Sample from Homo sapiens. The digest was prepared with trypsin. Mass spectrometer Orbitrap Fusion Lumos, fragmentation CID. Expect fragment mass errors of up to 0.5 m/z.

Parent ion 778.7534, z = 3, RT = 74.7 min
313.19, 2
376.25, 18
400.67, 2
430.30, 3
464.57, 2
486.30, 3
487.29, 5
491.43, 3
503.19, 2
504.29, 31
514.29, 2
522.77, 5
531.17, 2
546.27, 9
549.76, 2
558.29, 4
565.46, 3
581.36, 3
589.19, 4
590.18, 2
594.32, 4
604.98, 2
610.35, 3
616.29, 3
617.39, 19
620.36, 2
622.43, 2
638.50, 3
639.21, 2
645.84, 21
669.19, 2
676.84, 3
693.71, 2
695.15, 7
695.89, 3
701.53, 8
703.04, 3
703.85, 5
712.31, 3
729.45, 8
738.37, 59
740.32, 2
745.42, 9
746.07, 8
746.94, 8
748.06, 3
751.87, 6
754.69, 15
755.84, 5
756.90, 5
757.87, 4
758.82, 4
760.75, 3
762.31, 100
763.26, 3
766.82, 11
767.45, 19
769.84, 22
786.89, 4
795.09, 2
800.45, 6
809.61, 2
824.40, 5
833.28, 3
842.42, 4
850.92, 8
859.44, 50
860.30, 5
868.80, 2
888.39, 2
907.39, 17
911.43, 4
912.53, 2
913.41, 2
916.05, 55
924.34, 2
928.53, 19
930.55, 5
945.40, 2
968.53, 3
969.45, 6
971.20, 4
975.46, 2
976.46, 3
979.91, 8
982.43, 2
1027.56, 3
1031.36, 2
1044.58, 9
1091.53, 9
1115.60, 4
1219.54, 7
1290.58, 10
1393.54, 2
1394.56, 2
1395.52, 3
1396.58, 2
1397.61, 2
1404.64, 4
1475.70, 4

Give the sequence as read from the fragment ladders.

At charge 3+, a precursor m/z of 778.7534 gives a neutral mass of 2333.238 Da.

With water plus a proton (19.018) as the starting point, the y ladder from the C-terminus reads:
y1 376.25: +357.23 = K(+229.16)
y2 504.29: +128.04 = Q
y3 617.39: +113.10 = L/I
y4 745.42: +128.03 = Q
y6 930.55: +185.13 = a gap consistent with A + N, or G + Q
y7 1044.58: +114.03 = N
y8 1115.60: +71.02 = A
Final y -> MH+: 1218.65 = a gap that this step does not resolve

From a start of one proton (1.007), the b ions read from the N-terminal end:
b? 616.29: +615.28 = a gap that this step does not resolve
b? 800.45: +184.16 = a gap consistent with A + L/I, or P + S
b? 928.53: +128.08 = Q
b? 1091.53: +163.00 = Y
b? 1219.54: +128.01 = Q
b? 1290.58: +71.04 = A
b? 1404.64: +114.06 = N
b? 1475.70: +71.06 = A

Given the precursor mass, the b ion at 1475.70 and the y ion at 745.42 break bonds that are 114.13 apart: N

Together the steps give [615.28][184.16]QYQANANQLQK[TMT6plex], with each open stretch written as its mass. L stands for leucine or isoleucine, which have the same mass.

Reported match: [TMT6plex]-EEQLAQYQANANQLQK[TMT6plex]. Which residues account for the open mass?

- [TMT6plex]-EEQ: calculated 615.307, observed 615.28
- LA: calculated 184.121, observed 184.16
Calculated mass 2333.238 Da; observed 2333.238 Da.

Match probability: 0.99
Peak assignments:
y1	376.25
y2	504.29
y3	617.39
y4	745.42
y6	930.55
y7	1044.58
y8	1115.60
y8^2+	558.29
y9^2+	622.43
y10^2+	703.85
b3	616.29
b5	800.45
b6	928.53
b7	1091.53
b7^2+	546.27
b8	1219.54
b8^2+	610.35
b9	1290.58
b9^2+	645.84
b10	1404.64
b11	1475.70
b11^2+	738.37
b14^2+	916.05
y2-H2O	486.30
y2-NH3	487.29
y7-NH3	1027.56
b4-NH3	712.31
b6-NH3	911.43
b4 or b11-H2O^2+	729.45
y5 or b13^2+	859.44
b14-H2O^2+ or b14-NH3^2+	907.39